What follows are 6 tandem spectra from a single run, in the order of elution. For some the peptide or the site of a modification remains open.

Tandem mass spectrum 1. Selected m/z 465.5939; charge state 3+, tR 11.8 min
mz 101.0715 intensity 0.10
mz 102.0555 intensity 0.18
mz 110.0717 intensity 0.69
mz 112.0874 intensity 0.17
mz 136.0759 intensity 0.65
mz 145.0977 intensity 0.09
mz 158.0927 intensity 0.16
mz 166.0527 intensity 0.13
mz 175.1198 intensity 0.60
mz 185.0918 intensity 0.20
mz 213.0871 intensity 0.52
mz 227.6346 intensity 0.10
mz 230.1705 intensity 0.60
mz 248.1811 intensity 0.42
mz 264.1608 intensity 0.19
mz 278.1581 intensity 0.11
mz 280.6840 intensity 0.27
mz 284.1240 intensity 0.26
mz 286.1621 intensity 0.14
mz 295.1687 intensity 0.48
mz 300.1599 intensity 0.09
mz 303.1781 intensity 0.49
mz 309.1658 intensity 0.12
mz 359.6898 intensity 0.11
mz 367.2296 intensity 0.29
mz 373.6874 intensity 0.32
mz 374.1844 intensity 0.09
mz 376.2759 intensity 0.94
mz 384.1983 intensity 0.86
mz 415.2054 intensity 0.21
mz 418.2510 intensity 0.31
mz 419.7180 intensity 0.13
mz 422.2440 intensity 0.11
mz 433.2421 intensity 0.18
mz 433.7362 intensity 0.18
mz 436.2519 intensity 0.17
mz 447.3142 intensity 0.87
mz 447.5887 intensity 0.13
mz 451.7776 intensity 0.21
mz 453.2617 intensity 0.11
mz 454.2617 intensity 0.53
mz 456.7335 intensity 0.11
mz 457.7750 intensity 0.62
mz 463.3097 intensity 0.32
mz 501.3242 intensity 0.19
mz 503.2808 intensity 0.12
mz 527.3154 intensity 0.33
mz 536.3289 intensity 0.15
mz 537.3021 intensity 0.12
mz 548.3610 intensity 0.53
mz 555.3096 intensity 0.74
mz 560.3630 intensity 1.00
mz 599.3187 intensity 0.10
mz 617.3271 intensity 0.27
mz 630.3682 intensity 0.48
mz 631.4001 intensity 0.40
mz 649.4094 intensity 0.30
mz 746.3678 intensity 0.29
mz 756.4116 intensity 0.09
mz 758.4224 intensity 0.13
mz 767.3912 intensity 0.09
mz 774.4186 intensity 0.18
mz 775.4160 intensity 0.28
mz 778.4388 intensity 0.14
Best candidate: [TMT6plex]-HSYETTAK[TMT6plex] [almost certain, 99%]
Identified fragments:
imm(E) 102.0555
imm(H) 110.0717
imm(Y) 136.0759
b2++ 227.6346
tag ion 230.1705
b3-H2O++ 300.1599
b3++ 309.1658
b1+ 367.2296
b4++ 373.6874
y1+ 376.2759
b5-H2O++ 415.2054
b2-H2O+ 436.2519
y2+ 447.3142
b2+ 454.2617
y3+ 548.3610
b3-H2O+ 599.3187
b3+ 617.3271
y4-H2O+ 631.4001
y4+ 649.4094
b4+ 746.3678

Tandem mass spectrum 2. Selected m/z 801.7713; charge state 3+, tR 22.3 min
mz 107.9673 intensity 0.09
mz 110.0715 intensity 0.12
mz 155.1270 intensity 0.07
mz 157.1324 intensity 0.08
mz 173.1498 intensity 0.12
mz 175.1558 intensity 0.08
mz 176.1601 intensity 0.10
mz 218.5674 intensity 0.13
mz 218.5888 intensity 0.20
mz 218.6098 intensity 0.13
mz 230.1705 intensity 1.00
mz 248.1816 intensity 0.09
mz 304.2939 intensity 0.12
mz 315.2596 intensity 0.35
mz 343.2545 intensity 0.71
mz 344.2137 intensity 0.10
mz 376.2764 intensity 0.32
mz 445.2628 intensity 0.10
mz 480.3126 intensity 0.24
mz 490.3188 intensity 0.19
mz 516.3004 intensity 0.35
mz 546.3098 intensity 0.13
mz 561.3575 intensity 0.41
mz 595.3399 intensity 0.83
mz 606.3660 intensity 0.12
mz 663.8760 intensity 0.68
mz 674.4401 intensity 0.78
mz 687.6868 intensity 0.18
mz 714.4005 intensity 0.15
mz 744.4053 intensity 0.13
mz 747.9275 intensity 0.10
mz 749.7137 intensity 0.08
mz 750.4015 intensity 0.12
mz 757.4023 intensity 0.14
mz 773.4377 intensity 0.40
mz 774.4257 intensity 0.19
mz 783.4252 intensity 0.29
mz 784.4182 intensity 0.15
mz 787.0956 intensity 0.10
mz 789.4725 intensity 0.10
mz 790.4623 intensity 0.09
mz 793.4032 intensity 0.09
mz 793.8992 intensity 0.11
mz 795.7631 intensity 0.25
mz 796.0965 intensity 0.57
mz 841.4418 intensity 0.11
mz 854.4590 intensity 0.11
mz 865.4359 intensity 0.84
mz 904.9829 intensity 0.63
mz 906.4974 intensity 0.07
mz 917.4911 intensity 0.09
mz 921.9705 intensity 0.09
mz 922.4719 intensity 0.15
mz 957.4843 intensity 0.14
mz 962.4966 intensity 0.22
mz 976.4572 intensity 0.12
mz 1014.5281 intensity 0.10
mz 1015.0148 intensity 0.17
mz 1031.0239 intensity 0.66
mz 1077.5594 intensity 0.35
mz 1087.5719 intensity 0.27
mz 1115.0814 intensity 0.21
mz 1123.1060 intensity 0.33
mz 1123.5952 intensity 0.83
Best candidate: [TMT6plex]-IHDTTGK[TMT6plex]DC[Carbamidomethyl]QDIANK[TMT6plex] [almost certain, 99%]
Identified fragments:
imm(H) 110.0715
tag ion 230.1705
a1+ 315.2596
b1+ 343.2545
y1+ 376.2764
b2+ 480.3126
y2+ 490.3188
y3+ 561.3575
b3+ 595.3399
b7++ 606.3660
b8++ 663.8760
y4+ 674.4401
y14+++ 687.6868
y5+ 789.4725
precursor-H2O+++ 795.7631
precursor-NH3+++ 796.0965
b6+ 854.4590
b11++ 865.4359
y12++ 904.9829
b12++ 921.9705
b12++ M+1 922.4719
b13++ 957.4843
y13++ 962.4966
b14++ 1014.5281
y14++ 1031.0239
y7+ 1077.5594

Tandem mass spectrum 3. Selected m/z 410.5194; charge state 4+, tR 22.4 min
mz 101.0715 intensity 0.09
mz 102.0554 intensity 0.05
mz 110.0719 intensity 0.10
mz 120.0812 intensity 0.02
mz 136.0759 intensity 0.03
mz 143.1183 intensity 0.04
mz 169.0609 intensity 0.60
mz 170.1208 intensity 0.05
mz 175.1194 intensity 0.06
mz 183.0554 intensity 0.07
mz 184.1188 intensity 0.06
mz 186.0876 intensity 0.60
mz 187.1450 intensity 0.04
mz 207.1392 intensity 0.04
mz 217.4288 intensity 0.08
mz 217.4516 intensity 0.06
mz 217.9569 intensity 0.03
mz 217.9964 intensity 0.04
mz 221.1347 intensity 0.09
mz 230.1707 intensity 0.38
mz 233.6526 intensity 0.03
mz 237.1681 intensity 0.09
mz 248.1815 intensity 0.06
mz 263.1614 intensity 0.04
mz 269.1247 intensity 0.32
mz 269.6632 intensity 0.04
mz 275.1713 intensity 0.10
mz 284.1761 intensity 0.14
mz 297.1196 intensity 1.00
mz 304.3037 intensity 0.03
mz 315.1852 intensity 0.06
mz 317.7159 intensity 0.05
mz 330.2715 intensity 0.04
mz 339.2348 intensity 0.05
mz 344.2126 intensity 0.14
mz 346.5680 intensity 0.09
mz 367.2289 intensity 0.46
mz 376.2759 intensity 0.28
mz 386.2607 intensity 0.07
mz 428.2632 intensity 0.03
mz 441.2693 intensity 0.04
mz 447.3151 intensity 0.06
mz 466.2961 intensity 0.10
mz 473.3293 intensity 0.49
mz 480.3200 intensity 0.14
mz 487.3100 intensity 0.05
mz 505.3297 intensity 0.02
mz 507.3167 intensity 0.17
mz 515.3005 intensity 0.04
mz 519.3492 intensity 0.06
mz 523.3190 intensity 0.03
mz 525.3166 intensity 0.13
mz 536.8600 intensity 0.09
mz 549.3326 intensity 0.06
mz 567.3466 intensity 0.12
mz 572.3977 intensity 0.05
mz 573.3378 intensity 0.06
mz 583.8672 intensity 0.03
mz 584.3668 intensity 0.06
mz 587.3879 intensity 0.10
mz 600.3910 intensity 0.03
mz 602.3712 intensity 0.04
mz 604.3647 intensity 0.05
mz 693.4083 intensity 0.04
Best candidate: [TMT6plex]-HVTLK[TMT6plex]EPK[TMT6plex] [almost certain, 99%]
Identified fragments:
imm(E) 102.0554
imm(H) 110.0719
b1++ 184.1188
tag ion 230.1707
b2++ 233.6526
y2++ 237.1681
b3-H2O++ 275.1713
b3++ 284.1761
a1+ 339.2348
b5+++ 346.5680
b1+ 367.2289
y1+ 376.2759
b2+ 466.2961
y2+ 473.3293
y4++ 480.3200
b5++ 519.3492
y5++ 536.8600
b3-H2O+ 549.3326
b3+ 567.3466
TLK[TMT6plex] internal 572.3977
b6++ 583.8672
y3-H2O+ 584.3668
y6++ 587.3879
LK[TMT6plex]E internal 600.3910
y3+ 602.3712
Likely interfering peptide: [TMT6plex]-GGPPPAPGVPR (3+), giving y1+ 175.1194, b2+ 344.2126, y4+ 428.2632, b3+ 441.2693, y5+ 525.3166, y7+ 693.4083

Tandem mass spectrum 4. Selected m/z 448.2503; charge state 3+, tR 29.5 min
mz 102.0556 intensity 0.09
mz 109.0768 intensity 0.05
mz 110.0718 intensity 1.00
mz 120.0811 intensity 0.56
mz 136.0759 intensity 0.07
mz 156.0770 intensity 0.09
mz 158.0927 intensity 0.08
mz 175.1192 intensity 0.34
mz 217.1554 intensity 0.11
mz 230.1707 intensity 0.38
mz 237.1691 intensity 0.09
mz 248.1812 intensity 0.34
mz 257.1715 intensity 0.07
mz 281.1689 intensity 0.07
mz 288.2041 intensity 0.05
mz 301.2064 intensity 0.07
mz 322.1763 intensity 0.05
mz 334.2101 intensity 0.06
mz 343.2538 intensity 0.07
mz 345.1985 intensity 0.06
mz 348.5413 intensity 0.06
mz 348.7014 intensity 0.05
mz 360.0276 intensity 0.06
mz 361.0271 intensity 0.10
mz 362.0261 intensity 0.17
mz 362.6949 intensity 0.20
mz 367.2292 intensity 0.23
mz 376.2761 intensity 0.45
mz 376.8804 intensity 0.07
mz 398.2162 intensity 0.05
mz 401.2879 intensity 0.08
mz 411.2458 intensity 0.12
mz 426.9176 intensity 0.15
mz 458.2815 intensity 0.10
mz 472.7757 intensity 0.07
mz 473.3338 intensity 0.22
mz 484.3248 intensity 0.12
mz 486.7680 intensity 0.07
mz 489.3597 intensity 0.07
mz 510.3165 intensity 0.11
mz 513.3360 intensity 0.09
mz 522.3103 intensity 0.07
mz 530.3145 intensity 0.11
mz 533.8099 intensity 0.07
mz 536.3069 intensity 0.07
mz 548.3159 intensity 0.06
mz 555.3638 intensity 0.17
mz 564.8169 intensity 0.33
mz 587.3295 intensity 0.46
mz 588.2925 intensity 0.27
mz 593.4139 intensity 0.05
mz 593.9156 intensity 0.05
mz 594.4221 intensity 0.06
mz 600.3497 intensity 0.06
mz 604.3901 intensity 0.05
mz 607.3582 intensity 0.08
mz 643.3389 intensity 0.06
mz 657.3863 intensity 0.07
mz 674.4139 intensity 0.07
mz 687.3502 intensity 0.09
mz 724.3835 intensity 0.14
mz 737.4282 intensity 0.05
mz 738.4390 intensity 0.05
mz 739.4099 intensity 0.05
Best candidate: [TMT6plex]-DLEHAM[Oxidation]LLR [almost certain, 99%]
Identified fragments:
imm(E) 102.0556
imm(H) 110.0718
y1-NH3+ 158.0927
y1+ 175.1192
tag ion 230.1707
y2+ 288.2041
b1+ 345.1985
b4++ 362.6949
b5++ 398.2162
y3+ 401.2879
precursor-CH4SO+++ 426.9176
b2+ 458.2815
y4-CH4SO+ 484.3248
y4-H2O+ 530.3145
y4+ 548.3159
y5-CH4SO+ 555.3638
b3+ 587.3295
b4+ 724.3835

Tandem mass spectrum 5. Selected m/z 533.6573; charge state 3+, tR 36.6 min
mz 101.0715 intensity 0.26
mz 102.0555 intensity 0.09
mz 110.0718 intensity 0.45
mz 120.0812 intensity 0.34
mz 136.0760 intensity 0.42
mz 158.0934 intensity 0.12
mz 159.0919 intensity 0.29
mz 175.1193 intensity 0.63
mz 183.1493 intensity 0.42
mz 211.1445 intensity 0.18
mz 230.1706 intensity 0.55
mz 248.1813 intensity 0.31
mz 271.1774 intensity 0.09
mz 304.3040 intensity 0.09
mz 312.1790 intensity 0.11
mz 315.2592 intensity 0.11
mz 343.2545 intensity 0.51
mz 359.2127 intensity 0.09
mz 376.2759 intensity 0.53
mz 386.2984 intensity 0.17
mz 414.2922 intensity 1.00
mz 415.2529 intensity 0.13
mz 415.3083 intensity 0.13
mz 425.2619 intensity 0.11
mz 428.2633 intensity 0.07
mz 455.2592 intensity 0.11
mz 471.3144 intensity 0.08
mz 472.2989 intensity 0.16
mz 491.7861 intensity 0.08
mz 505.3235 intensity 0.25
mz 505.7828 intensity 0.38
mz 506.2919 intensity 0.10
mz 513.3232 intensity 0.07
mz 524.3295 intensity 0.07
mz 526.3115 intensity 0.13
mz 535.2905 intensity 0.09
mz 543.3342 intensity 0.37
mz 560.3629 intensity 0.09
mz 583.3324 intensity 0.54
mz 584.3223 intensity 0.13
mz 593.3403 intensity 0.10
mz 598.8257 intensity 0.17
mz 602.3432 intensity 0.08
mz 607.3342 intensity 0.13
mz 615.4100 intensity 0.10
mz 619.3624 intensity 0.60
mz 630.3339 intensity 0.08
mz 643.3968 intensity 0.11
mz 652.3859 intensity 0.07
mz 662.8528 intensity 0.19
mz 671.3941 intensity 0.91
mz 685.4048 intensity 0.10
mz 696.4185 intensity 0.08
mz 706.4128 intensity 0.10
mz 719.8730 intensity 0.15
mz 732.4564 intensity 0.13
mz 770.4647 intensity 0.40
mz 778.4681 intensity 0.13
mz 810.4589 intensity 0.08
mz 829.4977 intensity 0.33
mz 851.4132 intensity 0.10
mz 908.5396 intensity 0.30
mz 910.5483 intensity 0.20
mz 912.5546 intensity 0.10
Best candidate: [TMT6plex]-ELAQVPINEK[TMT6plex] [almost certain, 99%]
Identified fragments:
imm(Q) 101.0715
imm(E) 102.0555
tag ion 230.1706
b1+ 359.2127
y1+ 376.2759
y5++ 415.2529
b2+ 472.2989
y2+ 505.3235
b3+ 543.3342
y3-NH3+ 602.3432
y3+ 619.3624
a4+ 643.3968
b4+ 671.3941
y4+ 732.4564
b5+ 770.4647
y5+ 829.4977
y6-H2O+ 910.5483

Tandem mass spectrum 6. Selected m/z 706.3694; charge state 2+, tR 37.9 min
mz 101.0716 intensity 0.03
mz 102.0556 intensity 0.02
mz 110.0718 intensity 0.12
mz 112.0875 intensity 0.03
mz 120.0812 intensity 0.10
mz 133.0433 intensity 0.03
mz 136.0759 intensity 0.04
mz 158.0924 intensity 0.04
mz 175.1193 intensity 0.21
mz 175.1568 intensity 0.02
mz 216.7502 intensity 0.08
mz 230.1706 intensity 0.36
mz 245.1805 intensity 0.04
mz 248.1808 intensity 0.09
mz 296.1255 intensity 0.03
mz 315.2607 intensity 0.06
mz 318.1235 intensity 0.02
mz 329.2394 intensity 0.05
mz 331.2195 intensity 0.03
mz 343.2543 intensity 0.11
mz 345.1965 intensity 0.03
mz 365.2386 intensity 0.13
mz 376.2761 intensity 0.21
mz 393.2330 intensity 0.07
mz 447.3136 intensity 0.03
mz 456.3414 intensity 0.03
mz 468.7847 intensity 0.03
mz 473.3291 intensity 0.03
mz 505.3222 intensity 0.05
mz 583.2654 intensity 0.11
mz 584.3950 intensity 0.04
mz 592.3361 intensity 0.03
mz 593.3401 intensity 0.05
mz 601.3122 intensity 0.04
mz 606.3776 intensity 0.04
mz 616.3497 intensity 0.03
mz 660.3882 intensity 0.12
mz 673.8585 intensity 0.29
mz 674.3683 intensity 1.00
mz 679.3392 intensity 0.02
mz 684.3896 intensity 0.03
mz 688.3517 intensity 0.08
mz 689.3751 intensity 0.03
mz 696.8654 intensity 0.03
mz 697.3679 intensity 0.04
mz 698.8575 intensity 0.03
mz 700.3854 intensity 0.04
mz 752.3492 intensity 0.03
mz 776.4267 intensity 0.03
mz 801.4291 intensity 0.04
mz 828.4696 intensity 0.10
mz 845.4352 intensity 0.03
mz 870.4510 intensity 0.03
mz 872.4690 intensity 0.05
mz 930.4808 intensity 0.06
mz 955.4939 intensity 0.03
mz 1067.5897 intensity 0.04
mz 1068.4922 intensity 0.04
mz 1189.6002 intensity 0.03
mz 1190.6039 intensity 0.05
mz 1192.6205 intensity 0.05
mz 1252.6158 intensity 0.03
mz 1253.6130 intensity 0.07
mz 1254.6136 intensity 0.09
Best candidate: [TMT6plex]-YM[Oxidation]PDIC[Carbamidomethyl]VIR [more likely than not, 75%] / [TMT6plex]-ILQEDFTC[Carbamidomethyl]R via the M+1 peak [less likely, 5%]
The evidence is split between these peptides.
Identified fragments (best match):
imm(R-NH3) 112.0875
imm(C(cam)) 133.0433
imm(Y) 136.0759
y1-NH3+ 158.0924
y1+ 175.1193
tag ion 230.1706
a1+ 365.2386
b1+ 393.2330
y5+ 660.3882
precursor-CH4SO++ 674.3683
b4-CH4SO+ 688.3517
precursor-H2O++ 697.3679
b4+ 752.3492
y7+ 872.4690

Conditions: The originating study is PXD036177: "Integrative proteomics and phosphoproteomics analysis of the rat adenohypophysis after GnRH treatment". Organism: Rattus norvegicus. Experimental condition: material: adenohypophysis; multiplexed conditions: negative control and GnRH (gonadorelin) treated. The protein sample was treated with trypsin for digestion. The fragmentation method was HCD, and the measurements were made on Q Exactive HF.